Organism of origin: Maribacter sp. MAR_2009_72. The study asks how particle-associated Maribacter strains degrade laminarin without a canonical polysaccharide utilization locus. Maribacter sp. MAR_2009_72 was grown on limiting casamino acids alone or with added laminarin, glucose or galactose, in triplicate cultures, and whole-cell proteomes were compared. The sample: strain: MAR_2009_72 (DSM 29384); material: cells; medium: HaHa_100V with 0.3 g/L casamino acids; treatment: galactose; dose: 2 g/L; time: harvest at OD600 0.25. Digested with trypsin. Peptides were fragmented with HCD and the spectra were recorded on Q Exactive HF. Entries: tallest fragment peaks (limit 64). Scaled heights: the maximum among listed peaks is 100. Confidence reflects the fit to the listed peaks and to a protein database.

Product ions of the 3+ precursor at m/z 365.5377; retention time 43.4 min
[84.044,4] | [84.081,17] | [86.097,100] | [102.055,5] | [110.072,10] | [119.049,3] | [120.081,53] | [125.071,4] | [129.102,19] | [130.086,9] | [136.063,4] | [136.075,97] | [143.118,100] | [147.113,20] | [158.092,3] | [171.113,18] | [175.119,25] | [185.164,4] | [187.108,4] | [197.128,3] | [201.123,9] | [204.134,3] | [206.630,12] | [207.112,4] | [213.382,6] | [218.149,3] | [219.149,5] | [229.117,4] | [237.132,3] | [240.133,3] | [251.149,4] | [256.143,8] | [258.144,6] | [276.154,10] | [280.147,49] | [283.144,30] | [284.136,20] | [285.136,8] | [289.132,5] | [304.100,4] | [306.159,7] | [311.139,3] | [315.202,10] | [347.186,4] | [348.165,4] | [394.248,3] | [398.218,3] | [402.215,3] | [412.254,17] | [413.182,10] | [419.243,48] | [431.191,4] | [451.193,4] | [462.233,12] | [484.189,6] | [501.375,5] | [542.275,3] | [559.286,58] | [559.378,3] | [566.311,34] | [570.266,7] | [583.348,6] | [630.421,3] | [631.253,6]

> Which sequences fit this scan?
FHLDGIPPAK
Confidence: almost certain, 99%

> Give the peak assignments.
imm K-17: 84.081
imm L/I: 86.097
imm H: 110.072
imm F: 120.081
y1-18: 129.102
y1-17: 130.086
y1: 147.113
y2-17: 201.123
y4^2+: 206.630
y2: 218.149
b2: 285.136
y3: 315.202
b3: 398.218
y4: 412.254
a5: 542.275
b5: 570.266

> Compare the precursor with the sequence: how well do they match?
A theoretical m/z of 365.5380 puts the error at -0.7 ppm.